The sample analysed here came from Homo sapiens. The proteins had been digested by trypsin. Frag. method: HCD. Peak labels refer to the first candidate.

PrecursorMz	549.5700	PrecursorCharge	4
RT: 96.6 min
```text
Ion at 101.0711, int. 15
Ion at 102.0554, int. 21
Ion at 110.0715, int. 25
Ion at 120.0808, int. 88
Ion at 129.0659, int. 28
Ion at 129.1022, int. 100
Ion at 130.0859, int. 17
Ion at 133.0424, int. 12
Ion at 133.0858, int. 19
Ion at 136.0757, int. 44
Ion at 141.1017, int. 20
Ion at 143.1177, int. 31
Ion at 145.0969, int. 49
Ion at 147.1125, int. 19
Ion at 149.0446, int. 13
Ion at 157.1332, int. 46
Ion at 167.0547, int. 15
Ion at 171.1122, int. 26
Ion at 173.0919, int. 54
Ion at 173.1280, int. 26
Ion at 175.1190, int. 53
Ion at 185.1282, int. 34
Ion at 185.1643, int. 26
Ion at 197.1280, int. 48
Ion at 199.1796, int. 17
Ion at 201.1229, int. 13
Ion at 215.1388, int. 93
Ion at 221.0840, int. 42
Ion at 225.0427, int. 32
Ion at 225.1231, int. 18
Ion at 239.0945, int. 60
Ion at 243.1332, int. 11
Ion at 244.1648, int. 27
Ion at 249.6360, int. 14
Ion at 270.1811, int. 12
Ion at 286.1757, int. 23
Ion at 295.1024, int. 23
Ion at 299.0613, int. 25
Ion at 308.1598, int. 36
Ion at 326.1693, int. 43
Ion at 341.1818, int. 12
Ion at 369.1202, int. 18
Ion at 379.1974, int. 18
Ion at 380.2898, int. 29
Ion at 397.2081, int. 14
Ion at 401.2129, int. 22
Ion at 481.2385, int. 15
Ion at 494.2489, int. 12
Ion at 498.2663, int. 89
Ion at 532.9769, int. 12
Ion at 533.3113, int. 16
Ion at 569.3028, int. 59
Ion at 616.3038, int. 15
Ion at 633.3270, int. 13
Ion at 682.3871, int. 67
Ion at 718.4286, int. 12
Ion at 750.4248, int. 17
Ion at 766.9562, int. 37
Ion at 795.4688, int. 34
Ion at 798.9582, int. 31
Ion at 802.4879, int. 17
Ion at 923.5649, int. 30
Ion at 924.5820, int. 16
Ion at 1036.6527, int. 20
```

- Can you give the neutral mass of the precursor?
  2194.251 Da, where the mass equals 4 times (m/z − 1.00728).

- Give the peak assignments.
  - 175.1190: y1 +R
- 401.2129: y3 +PE
- 498.2663: y4 +P
- 249.6360: y4^2
- 569.3028: y5 +A
- 682.3871: y6 +I
- 795.4688: y7 +I
- 923.5649: y8 +K
- 1036.6527: y9 +I
- 798.9582: y14^2
- 532.9769: y14^3
- 243.1332: b2 +EI
- 481.2385: y4-17
- 766.9562: y14-64^2
- 225.1231: b2-18
- 326.1693: b3-18
- 397.2081: b4-18
- 102.0554: a1
- 215.1388: a2
- 286.1757: ITA internal
- 533.3113: y14^3 M+1

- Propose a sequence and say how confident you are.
  EITALAPSTM(ox)KIKIIAPPER
Posterior probability: 99%

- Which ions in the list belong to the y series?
  y1, y3, y4, y5, y6, y7, y8, y9 and y14.